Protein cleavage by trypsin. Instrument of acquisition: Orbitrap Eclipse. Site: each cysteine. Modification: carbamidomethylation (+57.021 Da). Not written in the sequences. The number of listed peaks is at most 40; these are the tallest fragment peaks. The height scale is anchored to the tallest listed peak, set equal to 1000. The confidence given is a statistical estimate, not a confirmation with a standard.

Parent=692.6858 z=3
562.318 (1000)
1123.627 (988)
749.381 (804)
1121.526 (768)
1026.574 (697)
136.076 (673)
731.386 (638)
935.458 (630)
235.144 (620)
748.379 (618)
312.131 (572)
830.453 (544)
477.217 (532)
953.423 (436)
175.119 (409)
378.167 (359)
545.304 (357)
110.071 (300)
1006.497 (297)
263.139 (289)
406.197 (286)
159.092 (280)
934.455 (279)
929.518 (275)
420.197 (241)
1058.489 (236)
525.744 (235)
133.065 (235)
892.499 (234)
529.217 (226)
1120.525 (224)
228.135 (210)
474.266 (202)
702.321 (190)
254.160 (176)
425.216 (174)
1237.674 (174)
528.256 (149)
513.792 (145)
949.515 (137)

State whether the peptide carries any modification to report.
No reportable modification.

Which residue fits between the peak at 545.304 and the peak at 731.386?
The match is tryptophan (W): gap 186.082, residue mass 186.079.

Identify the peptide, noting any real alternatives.
SSHIGYGHNPPVVWAIADR (prob. 99%)

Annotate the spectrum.
| m/z | ion |
|---|---|
| 562.318 | y10++ |
| 1123.627 | y10 |
| 1026.574 | y9 |
| 136.076 | immonium Y |
| 731.386 | y6 |
| 312.131 | b3 |
| 830.453 | y7 |
| 477.217 | b9++ |
| 953.423 | b9 |
| 175.119 | y1 |
| 545.304 | y5 |
| 110.071 | immonium H |
| 159.092 | immonium W |
| 929.518 | y8 |
| 420.197 | b8++ |
| 525.744 | b10++ |
| 474.266 | y4 |
| 702.321 | b7 |
| 425.216 | b4 |
| 1237.674 | y11 |
| 513.792 | y9++ |
Further peaks fit a co-eluting peptide: YVDAWGGMIQSR, charge 2, m/z 691.83; its peaks: b2 263.139, b3 378.167, y7 748.379, y8 934.455, y10 1120.525